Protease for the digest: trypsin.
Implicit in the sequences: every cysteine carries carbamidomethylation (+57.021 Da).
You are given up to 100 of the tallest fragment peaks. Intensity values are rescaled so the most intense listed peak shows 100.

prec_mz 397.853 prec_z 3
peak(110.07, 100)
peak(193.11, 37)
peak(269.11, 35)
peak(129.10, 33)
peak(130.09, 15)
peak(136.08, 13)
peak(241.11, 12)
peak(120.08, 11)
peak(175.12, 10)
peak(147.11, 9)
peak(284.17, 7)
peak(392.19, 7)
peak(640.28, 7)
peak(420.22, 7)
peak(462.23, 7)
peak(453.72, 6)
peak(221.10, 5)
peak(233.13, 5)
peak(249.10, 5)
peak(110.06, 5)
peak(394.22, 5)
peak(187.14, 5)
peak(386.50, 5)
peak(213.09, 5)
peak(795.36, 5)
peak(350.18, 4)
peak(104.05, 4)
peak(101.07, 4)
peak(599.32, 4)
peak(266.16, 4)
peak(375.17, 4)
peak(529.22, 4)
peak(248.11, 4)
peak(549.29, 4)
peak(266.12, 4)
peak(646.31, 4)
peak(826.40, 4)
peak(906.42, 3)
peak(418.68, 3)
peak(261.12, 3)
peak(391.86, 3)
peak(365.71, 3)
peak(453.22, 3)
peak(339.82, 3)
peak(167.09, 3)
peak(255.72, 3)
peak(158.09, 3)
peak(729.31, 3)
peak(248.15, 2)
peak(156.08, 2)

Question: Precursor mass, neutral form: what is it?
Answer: Result 1190.537 Da; calc: (m/z − 1.00728) × 3.

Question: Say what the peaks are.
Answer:
110.07 H immonium
269.11 b2
129.10 y1-H2O
130.09 y1-NH3
136.08 Y immonium
241.11 a2
147.11 y1
284.17 y2
640.28 int. PYNHQ
462.23 y7++
453.72 y7-NH3++
233.13 int. PY-CO
104.05 M immonium
101.07 Q immonium
266.16 y2-H2O
529.22 b4
549.29 y4
266.12 int. HQ
646.31 y5-NH3
826.40 y6
906.42 y7-NH3
261.12 int. PY
391.86 p-H2O+++

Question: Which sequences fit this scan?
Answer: HMPYNHQHK
Chance of being right: 0.99

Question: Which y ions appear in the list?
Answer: y1, y2, y4, y6 and y7.

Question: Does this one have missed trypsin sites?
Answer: No site was missed.

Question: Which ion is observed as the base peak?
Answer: The peak at m/z 110.07 belongs to H immonium, i.e. the immonium ion of histidine.

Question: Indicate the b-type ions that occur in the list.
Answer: b2 and b4.